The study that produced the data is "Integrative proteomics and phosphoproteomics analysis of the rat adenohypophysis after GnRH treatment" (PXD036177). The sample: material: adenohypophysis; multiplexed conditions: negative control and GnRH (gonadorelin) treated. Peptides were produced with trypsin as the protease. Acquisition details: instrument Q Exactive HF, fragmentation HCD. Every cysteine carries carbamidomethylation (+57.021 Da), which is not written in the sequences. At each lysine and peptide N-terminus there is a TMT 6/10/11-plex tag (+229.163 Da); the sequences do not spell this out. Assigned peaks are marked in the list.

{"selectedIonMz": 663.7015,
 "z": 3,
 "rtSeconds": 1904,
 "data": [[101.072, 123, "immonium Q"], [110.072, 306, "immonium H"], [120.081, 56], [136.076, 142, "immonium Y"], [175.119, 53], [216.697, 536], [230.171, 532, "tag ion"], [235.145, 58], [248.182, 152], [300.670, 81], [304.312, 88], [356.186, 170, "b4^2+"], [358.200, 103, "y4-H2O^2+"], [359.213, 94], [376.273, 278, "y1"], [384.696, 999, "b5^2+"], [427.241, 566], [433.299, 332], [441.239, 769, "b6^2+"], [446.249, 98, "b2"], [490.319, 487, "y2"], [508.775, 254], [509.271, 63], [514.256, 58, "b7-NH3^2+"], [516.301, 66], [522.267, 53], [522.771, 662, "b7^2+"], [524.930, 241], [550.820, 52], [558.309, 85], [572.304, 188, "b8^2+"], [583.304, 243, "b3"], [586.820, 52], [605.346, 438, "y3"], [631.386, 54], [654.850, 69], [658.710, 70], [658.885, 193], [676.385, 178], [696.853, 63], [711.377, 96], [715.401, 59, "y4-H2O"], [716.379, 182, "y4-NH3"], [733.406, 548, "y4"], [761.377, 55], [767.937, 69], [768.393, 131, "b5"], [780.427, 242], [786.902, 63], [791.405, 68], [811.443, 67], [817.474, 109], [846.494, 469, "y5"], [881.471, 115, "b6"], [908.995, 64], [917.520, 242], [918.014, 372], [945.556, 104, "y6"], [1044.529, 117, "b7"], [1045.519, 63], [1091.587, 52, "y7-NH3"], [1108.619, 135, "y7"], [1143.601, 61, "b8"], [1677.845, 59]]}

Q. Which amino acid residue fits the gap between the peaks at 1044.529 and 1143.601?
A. The gap equals 99.072 and corresponds to valine (V), which has a residue mass of 99.068.

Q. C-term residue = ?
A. K (lysine).

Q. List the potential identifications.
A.
1. TN[+0.9840]HQGIYVLQDNK (98%)

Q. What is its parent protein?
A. Trafficking protein particle complex subunit 6B (Trappc6b, D3ZES2), residues 86 to 98.

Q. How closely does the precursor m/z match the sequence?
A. Error +4.7 ppm vs. calculated m/z 663.6984.